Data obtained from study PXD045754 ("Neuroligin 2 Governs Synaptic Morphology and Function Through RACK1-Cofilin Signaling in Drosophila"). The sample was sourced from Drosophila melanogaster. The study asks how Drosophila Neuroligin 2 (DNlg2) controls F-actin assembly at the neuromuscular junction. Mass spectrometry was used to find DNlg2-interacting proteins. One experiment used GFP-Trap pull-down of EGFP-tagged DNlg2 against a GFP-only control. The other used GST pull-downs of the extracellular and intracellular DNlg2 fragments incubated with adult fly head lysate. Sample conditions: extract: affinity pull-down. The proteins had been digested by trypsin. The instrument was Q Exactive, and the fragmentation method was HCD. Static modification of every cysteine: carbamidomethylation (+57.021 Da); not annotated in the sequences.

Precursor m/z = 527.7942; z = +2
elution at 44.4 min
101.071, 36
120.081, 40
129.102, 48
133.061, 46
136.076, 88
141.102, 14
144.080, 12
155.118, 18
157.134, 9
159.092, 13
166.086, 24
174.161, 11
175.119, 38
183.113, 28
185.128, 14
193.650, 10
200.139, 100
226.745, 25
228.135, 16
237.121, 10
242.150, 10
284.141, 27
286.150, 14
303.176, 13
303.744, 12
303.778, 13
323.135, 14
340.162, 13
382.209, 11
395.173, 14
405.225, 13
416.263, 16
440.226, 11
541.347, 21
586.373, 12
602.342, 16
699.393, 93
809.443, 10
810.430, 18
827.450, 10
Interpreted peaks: 175.12 = y1; 303.18 = y2; 416.26 = y3; 602.34 = y4; 699.39 = y5; 827.45 = y6; 228.14 = b2; 286.15 = y2-NH3; 810.43 = y6-NH3; 200.14 = a2; 101.07 = Imm-Q; 159.09 = Imm-W
Shortlist:
#1 NIQPWLQR [firm, 99%]
Mods: none
Chemical formula: C48H75N15O12
Calculated mass: 1053.5720 Da
Mass error: +1.8 ppm
Protein match: Succinate dehydrogenase [ubiquinone] iron-sulfur subunit, mitochondrial (SdhB, P21914)
Organism: Drosophila melanogaster
Measured neutral mass: 1053.574 Da